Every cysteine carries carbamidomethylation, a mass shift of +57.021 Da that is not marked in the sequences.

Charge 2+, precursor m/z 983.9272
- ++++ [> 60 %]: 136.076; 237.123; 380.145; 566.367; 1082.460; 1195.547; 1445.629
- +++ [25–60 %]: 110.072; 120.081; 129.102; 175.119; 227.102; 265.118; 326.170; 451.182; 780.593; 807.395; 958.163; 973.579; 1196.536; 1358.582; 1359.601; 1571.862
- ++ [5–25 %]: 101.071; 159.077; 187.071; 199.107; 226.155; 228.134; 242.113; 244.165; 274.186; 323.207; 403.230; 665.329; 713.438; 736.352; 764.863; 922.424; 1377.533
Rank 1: TYDAASYLCDAAFDEVR - 0.99
Modifications: only the fixed ones
Chemical formula: C85H123N21O31S
Calculated mass: 1965.8415 Da
Explained intensity: 57%
Backbone bonds with an ion: 14 of 16
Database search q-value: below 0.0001
From protein: Lamina-associated polypeptide 2, isoforms alpha/zeta (Tmpo, Q61033)
Position in protein: 620-636
Order taken from the database: T1-Y2, F13-D14
Matched peaks: 1082.460 = y9; 1195.547 = y10; 380.145 = b3; 1445.629 = y12; 237.123 = a2; 136.076 = immonium Y; 175.119 = y1; 265.118 = b2; 120.081 = immonium F; 1358.582 = y11; 451.182 = b4; 807.395 = y7; 274.186 = y2; 159.077 = int(AS); 403.230 = y3; 736.352 = y6; 922.424 = y8; 665.329 = y5; 187.071 = int(DA)

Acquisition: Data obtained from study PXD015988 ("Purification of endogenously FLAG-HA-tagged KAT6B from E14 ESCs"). The sample was obtained from Mus musculus. Recorded for this sample: strain: E14 embryonic stem cells; material: nuclear extract; genotype: endogenous N-terminal FLAG-HA-tagged Kat6b; treatment: FLAG affinity purification, bait KAT6B; extract: anti-FLAG pull-down eluate, in-gel trypsin digest. Digestion of the proteins employed trypsin. The instrument was Orbitrap Fusion Lumos, and the fragmentation method was HCD.